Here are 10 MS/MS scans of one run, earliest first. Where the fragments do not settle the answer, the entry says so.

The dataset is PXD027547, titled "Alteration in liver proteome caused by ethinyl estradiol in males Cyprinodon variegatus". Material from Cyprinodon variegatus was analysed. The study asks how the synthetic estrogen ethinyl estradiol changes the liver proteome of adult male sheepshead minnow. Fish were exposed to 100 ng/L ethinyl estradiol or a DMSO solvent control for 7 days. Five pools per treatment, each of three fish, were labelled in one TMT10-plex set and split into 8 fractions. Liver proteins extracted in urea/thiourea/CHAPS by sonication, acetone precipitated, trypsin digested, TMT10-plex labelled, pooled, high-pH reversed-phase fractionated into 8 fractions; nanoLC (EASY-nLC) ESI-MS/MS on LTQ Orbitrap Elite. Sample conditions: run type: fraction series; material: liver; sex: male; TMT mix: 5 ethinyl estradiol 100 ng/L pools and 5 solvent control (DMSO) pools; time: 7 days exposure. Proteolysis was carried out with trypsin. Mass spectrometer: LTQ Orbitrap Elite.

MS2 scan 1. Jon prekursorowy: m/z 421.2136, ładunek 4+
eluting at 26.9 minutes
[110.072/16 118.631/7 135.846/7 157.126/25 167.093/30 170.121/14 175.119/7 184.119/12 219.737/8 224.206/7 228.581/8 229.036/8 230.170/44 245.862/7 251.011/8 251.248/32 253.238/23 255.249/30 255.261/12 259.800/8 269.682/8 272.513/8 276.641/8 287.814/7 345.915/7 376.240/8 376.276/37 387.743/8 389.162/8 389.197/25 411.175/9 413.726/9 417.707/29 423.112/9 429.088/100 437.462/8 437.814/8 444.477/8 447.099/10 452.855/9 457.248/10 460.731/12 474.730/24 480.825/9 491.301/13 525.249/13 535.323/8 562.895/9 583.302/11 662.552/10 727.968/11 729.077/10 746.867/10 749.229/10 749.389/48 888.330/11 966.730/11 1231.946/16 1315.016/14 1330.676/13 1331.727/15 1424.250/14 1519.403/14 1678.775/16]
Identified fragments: 376.276 = y1; 491.301 = y2; 184.119 = b1^2; 583.302 = b3; 389.197 = b4^2; 259.800 = b4^3; 417.707 = b5^2; 474.730 = b6^2; 110.072 = immonium H; 230.170 = cleaved tag
Ranking: {"(tmt)-HSEH(cam)GNENDK(tmt)": "leaning, 70%"}

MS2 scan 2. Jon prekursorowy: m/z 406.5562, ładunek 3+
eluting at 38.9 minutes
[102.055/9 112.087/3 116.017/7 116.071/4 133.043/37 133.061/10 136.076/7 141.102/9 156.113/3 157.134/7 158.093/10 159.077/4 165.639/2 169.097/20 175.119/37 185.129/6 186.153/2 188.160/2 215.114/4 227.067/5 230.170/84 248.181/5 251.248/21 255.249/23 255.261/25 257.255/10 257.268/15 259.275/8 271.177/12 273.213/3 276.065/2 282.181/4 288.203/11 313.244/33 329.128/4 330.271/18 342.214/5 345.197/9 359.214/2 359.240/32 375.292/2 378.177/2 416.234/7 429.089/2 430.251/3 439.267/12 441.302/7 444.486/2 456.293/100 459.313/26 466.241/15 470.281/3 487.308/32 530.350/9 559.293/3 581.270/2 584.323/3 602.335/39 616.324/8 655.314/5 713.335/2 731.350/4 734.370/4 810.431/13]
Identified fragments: 175.119 = y1; 288.203 = y2; 359.240 = y3; 456.293 = y4; 616.324 = y5; 731.350 = y6; 487.308 = b2; 602.335 = b3; 158.093 = y1-NH3; 271.177 = y2-NH3; 342.214 = y3-NH3; 439.267 = y4-NH3; 713.335 = y6-H2O; 470.281 = b2-NH3; 584.323 = b3-H2O; 330.271 = a1; 459.313 = a2; 141.102 = int. PA-CO; 157.134 = int. AI-CO; 169.097 = int. PA; 185.129 = int. AI; 276.065 = int. DC(cam); 282.181 = int. PAI; 329.128 = int. C(cam)PA; 102.055 = immonium E; 112.087 = immonium R-NH3; 133.043 = immonium C(cam); 230.170 = cleaved tag
Ranking: {"K(tmt)EDC(cam)PAIR": "leaning, 65%", "(tmt)-KEDC(cam)PAIR": "doubtful, 30%"}
Protein's organism: Cyprinodon variegatus

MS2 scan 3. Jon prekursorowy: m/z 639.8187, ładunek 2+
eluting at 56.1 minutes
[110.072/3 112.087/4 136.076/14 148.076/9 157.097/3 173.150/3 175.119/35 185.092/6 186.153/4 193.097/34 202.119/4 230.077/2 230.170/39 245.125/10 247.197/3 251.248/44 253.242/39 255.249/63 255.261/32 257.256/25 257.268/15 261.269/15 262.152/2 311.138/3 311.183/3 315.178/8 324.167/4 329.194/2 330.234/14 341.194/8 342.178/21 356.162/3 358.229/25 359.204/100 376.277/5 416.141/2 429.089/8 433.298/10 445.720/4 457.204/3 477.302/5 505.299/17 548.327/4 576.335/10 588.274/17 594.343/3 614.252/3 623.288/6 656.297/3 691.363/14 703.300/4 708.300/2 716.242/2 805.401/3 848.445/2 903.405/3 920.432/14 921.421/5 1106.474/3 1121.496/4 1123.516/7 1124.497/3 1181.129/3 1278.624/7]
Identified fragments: 175.119 = y1; 262.152 = y2; 359.204 = y3; 588.274 = y5; 703.300 = y6; 358.229 = b1; 505.299 = b2; 576.335 = b3; 691.363 = b4; 805.401 = b5; 920.432 = b6; 245.125 = y2-NH3; 341.194 = y3-H2O; 342.178 = y3-NH3; 457.204 = y4-NH3; 903.405 = b6-NH3; 330.234 = a1; 477.302 = a2; 1278.624 = parent; 157.097 = int. PS-CO; 185.092 = int. PS; 230.077 = int. N(deam)N; 416.141 = int. AN(deam)ND; 112.087 = immonium R-NH3; 230.170 = cleaved tag
Ranking: {"(tmt)-QFAN(deam)NDPSR": "confident, 99%"}
Mods: a TMT 6/10/11-plex tag on the N-terminus and deamidation on N4
Protein's organism: Cyprinodon variegatus

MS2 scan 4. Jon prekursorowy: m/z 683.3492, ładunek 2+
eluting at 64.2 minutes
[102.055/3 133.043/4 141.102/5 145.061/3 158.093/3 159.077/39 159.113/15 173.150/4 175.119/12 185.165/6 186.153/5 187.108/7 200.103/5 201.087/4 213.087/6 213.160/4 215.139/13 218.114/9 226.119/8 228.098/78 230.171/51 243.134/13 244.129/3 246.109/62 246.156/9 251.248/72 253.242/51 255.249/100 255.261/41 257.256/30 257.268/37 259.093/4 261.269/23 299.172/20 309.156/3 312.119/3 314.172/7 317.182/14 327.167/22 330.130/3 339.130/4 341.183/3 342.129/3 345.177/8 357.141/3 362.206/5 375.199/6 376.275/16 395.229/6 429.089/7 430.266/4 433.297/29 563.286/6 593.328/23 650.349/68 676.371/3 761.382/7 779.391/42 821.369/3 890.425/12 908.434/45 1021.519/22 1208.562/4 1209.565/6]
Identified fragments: 376.275 = y1; 433.297 = y2; 593.328 = y3; 650.349 = y4; 779.391 = y5; 908.434 = y6; 1021.519 = y7; 159.077 = b2; 246.109 = b3; 345.177 = b4; 761.382 = y5-H2O; 890.425 = y6-H2O; 228.098 = b3-H2O; 327.167 = b4-H2O; 218.114 = a3; 317.182 = a4; 145.061 = int. GS; 159.113 = int. SV-CO; 185.165 = int. VL-CO; 187.108 = int. SV; 213.160 = int. VL; 215.139 = int. LE-CO; 226.119 = int. GSV-H2O; 243.134 = int. LE; 244.129 = int. GSV; 259.093 = int. EE; 102.055 = immonium E; 133.043 = immonium C(cam); 230.171 = cleaved tag
Ranking: {"TGSVLEEGC(cam)GK(tmt)": "confident, 99%"}
Mods: carbamidomethylation on C9 and a TMT 6/10/11-plex tag on K11
Protein's organism: Cyprinodon variegatus

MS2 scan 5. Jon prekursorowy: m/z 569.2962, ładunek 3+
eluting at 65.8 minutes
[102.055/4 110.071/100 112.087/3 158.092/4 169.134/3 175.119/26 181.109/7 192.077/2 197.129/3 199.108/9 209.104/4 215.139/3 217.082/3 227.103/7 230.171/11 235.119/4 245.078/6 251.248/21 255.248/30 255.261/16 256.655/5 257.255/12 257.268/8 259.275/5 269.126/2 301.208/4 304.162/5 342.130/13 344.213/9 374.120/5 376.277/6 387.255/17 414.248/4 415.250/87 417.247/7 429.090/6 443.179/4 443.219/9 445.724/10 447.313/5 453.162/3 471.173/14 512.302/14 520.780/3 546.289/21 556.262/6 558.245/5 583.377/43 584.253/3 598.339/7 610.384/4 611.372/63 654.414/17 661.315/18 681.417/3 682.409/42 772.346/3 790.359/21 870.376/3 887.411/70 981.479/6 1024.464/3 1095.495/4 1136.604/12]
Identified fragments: 175.119 = y1; 304.162 = y2; 417.247 = y3; 546.289 = y4; 661.315 = y5; 790.359 = y6; 887.411 = y7; 1024.464 = y8; 344.213 = b2; 415.250 = b3; 512.302 = b4; 611.372 = b5; 682.409 = b6; 158.092 = y1-NH3; 772.346 = y6-H2O; 387.255 = a3; 583.377 = a5; 654.414 = a6; 169.134 = int. PV-CO; 181.109 = int. AH-CO; 197.129 = int. PV; 199.108 = int. PE-CO; 209.104 = int. AH; 217.082 = int. ED-CO; 227.103 = int. PE; 235.119 = int. HP; 245.078 = int. ED; 342.130 = int. PED; 374.120 = int. EDE; 471.173 = int. PEDE; 584.253 = int. PEDEL; 102.055 = immonium E; 110.071 = immonium H; 112.087 = immonium R-NH3; 230.171 = cleaved tag
Ranking: {"(tmt)-GGAPVAHPEDELER": "confident, 99%"}
Mods: a TMT 6/10/11-plex tag on the N-terminus
Protein's organism: Cyprinodon variegatus

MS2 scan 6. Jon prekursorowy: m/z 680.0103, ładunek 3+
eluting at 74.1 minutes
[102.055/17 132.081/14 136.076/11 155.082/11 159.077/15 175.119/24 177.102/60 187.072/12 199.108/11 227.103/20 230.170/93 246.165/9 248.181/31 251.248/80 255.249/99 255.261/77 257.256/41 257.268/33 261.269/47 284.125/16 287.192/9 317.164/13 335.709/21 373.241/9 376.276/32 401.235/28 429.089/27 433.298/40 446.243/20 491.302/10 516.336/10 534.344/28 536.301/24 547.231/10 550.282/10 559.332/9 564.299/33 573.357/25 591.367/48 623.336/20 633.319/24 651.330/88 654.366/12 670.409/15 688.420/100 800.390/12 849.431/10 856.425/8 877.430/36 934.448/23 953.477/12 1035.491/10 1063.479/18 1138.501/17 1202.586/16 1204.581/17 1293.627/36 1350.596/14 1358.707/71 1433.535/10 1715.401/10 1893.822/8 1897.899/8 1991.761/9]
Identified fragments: 376.276 = y1; 433.298 = y2; 534.344 = y3; 591.367 = y4; 688.420 = y5; 287.192 = b1; 401.235 = b2; 564.299 = b3; 651.330 = b4; 877.430 = b6; 934.448 = b7; 1350.596 = b11; 516.336 = y3-H2O; 573.357 = y4-H2O; 670.409 = y5-H2O; 335.709 = y5-H2O^2; 633.319 = b4-H2O; 373.241 = a2; 536.301 = a3; 623.336 = a4; 849.431 = a6; 284.125 = int. PEG; 102.055 = immonium E; 136.076 = immonium Y; 230.170 = cleaved tag
Ranking: {"(tmt)-GNYSPEGETGEPGTGK(tmt)": "confident, 99%"}
Mods: a TMT 6/10/11-plex tag on the N-terminus and a TMT 6/10/11-plex tag on K16
Protein's organism: Cyprinodon variegatus

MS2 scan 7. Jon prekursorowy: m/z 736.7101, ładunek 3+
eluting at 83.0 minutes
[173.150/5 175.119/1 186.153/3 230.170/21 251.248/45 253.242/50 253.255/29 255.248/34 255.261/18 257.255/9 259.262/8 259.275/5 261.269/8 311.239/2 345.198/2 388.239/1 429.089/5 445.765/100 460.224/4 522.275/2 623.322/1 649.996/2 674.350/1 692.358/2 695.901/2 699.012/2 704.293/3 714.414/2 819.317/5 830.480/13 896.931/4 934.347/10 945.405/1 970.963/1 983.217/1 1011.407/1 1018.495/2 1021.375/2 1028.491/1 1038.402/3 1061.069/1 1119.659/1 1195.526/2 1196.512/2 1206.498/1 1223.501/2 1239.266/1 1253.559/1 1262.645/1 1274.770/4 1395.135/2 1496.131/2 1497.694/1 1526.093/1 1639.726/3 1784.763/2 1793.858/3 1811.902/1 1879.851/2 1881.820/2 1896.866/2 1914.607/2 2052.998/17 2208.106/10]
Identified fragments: 830.480 = y5; 1274.770 = y7; 345.198 = b1; 460.224 = b2; 704.293 = b4; 819.317 = b5; 934.347 = b6; 1021.375 = b7; 2208.106 = parent; 230.170 = cleaved tag
Ranking: {"(tmt)-DDEDDDSK(tmt)PK(tmt)DEL": "fairly confident, 90%"}
Mods: a TMT 6/10/11-plex tag on the N-terminus, a TMT 6/10/11-plex tag on K8 and a TMT 6/10/11-plex tag on K10
Protein's organism: Cyprinodon variegatus

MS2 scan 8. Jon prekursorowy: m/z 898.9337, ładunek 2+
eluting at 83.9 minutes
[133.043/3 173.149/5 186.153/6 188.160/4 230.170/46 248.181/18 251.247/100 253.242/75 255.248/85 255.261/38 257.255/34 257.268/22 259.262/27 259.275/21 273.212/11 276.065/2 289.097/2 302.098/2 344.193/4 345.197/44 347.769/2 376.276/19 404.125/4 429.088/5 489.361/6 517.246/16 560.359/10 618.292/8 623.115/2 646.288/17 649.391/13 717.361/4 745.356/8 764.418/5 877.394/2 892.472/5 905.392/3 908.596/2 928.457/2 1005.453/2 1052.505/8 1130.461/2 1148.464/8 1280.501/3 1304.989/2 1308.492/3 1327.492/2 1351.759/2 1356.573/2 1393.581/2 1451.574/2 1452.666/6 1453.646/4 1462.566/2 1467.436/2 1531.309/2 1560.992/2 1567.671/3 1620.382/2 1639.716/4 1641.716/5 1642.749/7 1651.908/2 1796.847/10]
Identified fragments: 376.276 = y1; 489.361 = y2; 649.391 = y3; 764.418 = y4; 892.472 = y5; 1052.505 = y6; 1452.666 = y10; 345.197 = b1; 517.246 = b3; 646.288 = b4; 745.356 = b5; 905.392 = b6; 1148.464 = b8; 1308.492 = b9; 1130.461 = b8-H2O; 618.292 = a4; 717.361 = a5; 877.394 = a6; 1280.501 = a9; 1796.847 = parent; 302.098 = int. GDE; 404.125 = int. C(cam)QD; 133.043 = immonium C(cam); 230.170 = cleaved tag
Ranking: {"(tmt)-DGDEVC(cam)QDC(cam)IK(tmt)": "confident, 99%"}
Mods: a TMT 6/10/11-plex tag on the N-terminus, carbamidomethylation on C6, carbamidomethylation on C9 and a TMT 6/10/11-plex tag on K11
Protein's organism: Cyprinodon variegatus

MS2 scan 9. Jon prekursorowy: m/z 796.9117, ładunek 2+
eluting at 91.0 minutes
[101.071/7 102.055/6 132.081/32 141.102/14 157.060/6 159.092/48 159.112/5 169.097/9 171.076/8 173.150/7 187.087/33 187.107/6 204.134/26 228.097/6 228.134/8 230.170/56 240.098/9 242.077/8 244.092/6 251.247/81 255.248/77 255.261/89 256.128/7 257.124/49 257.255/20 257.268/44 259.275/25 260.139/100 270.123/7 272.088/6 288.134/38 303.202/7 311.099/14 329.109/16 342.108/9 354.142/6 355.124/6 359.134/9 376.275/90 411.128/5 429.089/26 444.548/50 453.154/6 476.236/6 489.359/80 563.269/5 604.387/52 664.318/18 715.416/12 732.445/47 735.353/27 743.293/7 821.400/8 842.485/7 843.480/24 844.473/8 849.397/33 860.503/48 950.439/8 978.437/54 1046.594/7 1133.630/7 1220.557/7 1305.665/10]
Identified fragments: 376.275 = y1; 489.359 = y2; 604.387 = y3; 732.445 = y4; 860.503 = y5; 1046.594 = y7; 1133.630 = y8; 288.134 = b2; 715.416 = y4-NH3; 842.485 = y5-H2O; 843.480 = y5-NH3; 270.123 = b2-H2O; 260.139 = a2; 359.134 = int. WGD; 101.071 = immonium Q; 159.092 = immonium W; 230.170 = cleaved tag
Ranking: {"TWGDSSVQQDIK(tmt)": "confident, 99%"}
Mods: a TMT 6/10/11-plex tag on K12
Protein's organism: Cyprinodon variegatus

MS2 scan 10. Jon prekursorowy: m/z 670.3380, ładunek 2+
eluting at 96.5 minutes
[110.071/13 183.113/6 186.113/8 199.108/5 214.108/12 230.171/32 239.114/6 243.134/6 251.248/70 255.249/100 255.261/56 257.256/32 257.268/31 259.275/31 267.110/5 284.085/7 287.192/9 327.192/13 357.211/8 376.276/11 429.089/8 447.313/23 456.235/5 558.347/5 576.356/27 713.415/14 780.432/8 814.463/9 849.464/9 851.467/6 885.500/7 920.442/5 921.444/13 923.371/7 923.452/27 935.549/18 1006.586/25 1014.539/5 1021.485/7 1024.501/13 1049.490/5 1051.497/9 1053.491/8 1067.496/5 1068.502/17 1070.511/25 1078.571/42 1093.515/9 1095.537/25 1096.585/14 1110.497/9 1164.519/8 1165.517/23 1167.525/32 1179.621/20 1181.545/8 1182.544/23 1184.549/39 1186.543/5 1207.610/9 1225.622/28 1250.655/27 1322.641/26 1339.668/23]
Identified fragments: no assignments
Ranking: no confident match